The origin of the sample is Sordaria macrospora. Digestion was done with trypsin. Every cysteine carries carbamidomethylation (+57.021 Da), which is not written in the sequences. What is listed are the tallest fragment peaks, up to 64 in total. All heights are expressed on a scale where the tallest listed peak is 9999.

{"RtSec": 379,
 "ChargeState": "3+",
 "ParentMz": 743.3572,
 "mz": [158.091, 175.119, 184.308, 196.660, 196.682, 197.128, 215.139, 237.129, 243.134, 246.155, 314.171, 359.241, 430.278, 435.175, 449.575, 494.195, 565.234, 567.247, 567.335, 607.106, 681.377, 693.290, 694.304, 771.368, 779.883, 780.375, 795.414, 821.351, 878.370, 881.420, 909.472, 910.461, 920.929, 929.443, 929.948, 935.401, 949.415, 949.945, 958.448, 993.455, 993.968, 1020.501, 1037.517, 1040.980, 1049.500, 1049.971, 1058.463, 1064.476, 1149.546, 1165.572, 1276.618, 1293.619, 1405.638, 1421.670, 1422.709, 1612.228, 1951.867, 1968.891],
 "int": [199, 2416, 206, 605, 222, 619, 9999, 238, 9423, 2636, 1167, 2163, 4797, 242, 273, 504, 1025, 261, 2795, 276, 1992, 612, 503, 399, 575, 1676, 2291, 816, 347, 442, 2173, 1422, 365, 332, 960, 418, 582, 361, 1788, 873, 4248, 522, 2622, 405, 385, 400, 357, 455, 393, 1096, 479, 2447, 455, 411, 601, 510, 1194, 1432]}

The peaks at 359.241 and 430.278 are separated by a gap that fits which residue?
Delta = 71.037; match: alanine (A) (residue mass 71.037).

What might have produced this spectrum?
LEAGPSDHQQQQNNNHAIAR - confident

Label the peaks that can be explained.
175.12 y1, 246.16 y2, 359.24 y3, 430.28 y4, 567.34 y5, 681.38 y6, 795.41 y7, 909.47 y8, 1037.52 y9, 1165.57 y10, 1293.62 y11, 779.88 y13++, 929.44 y16++, 993.46 y18++, 243.13 b2, 314.17 b3, 935.40 b17++, 158.09 y1-NH3, 1020.50 y9-NH3, 1276.62 y11-NH3, 771.37 y13-NH3++, 920.93 y16-NH3++, 1968.89 y18-NH3, 215.14 a2, 565.23 int PSDHQ, 693.29 int PSDHQQ

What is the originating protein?
Uncharacterized protein (SMACR_03215, A0A8S9A5P8), residues 476 to 495.

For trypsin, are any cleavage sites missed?
Count: 0.

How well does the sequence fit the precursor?
The computed m/z is 743.3566; the error is therefore +0.9 ppm.